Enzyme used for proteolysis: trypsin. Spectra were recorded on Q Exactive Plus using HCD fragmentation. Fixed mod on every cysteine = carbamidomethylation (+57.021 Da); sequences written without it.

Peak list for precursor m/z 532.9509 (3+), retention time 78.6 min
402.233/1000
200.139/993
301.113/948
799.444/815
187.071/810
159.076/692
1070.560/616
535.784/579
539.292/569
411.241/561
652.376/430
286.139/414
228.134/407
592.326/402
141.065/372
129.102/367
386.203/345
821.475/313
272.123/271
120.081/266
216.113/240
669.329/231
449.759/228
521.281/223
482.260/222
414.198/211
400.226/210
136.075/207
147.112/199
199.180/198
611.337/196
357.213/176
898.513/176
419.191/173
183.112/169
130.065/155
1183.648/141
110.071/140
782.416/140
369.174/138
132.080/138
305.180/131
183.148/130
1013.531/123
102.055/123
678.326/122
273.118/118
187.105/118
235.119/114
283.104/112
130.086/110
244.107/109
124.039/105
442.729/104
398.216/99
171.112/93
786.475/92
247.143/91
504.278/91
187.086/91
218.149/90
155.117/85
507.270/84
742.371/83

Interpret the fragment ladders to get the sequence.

At charge 3+, a precursor m/z of 532.9509 gives a neutral mass of 1595.831 Da.

y series, C-terminal residue first, counted from water plus a proton (19.018):
y1 147.112: +128.094 = K
y2 218.149: +71.037 = A
y3 305.180: +87.031 = S
y4 402.233: +97.053 = P
y5 539.292: +137.059 = H
y6 652.376: +113.084 = L/I
y7 799.444: +147.068 = F
y8 898.513: +99.069 = V
y9 1013.531: +115.018 = D
y10 1070.560: +57.029 = G
y11 1183.648: +113.088 = L/I
Subtract the last y ion from the whole peptide (MH+): 413.19 = residues not identified by this step

b series (read from the N-terminus; start 1.007, a proton):
b(n) 187.071: +186.064 = possibly W, or A + D, or E + G (order not shown)
b(n) 301.113: +114.042 = N
b(n) 414.198: +113.085 = L/I

That gives [186.064]NLLGDVFLHPSAK; these steps do not settle the rest. Read L as L or I.

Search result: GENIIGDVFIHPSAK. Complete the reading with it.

186.064 Da is GE, whose residues add up to 186.064.
Its calculated mass is 1595.831 Da, and the precursor gives 1595.831.

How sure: 99%
Annotated peaks: immonium E 102.055 | immonium H 110.071 | immonium F 120.081 | y1-H2O 129.102 | y1-NH3 130.086 | y1 147.112 | a2 159.076 | internal IG 171.112 | b2 187.071 | y2-H2O 200.139 | y2 218.149 | internal NI 228.134 | internal HP 235.119 | internal VF 247.143 | internal GDV 272.123 | a3 273.118 | b3-H2O 283.104 | internal IGD 286.139 | b3 301.113 | y3 305.180 | a4 386.203 | internal FIH 398.216 | y7++ 400.226 | y4 402.233 | b4 414.198 | internal GDVF 419.191 | y8++ 449.759 | y9++ 507.270 | y5-H2O 521.281 | y10++ 535.784 | y5 539.292 | y11++ 592.326 | y6 652.376 | y7-NH3 782.416 | y7 799.444 | y8 898.513 | y9 1013.531 | y10 1070.560 | y11 1183.648